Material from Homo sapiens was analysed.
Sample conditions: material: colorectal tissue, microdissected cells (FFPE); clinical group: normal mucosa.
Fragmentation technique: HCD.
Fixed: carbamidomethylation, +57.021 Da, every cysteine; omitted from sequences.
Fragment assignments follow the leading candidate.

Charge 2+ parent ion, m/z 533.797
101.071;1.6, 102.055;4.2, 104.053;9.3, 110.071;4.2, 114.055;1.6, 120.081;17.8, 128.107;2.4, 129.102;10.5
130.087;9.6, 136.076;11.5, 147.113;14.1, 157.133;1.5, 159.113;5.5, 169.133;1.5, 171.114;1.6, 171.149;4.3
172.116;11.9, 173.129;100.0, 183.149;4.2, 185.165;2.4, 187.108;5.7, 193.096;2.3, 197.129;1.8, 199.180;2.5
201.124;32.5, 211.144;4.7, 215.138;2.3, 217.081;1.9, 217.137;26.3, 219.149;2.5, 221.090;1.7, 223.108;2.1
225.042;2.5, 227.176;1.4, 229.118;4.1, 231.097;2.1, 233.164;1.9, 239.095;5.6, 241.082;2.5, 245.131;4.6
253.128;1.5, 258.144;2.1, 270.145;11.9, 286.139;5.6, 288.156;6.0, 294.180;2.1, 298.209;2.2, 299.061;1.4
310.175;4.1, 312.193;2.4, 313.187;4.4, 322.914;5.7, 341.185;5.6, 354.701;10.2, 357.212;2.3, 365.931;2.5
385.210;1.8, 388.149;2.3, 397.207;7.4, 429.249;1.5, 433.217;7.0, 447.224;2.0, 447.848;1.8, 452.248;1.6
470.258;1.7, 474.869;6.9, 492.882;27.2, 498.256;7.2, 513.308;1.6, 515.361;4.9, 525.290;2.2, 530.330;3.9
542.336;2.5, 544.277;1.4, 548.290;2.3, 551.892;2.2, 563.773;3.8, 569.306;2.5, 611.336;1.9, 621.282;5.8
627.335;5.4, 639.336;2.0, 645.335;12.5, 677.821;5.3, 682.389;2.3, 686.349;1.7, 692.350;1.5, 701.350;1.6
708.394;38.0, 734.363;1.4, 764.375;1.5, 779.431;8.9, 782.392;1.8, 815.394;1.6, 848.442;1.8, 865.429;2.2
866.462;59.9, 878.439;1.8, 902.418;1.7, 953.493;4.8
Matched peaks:
147.11 → y1 +K
310.18 → y2 +Y
397.21 → y3 +S
498.26 → y4 +T
611.34 → y5 +L
708.39 → y6 +P
354.70 → y6++
779.43 → y7 +A
866.46 → y8 +S
201.12 → b2 +SL
288.16 → b3 +S
129.10 → y1-H2O
130.09 → y1-NH3
270.15 → b3-H2O
341.19 → b4-H2O
173.13 → a2
183.15 → int(PL-CO)
197.13 → int(LT-H2O)
211.14 → int(PL)
215.14 → int(LT)
294.18 → int(PLT-H2O)
312.19 → int(PLT)
136.08 → Imm-Y
Peptide call: SLSAPLTSYK
Conf.: 99%
PTMs: none | Calculated mass: 1065.5706 Da | Protein match: Leucine--tRNA ligase, cytoplasmic (LARS1, Q9P2J5) | Position in protein: 361-370 | Protein's organism: Homo sapiens | Observed mass: 1065.579 Da | Order taken from the database: S1-L2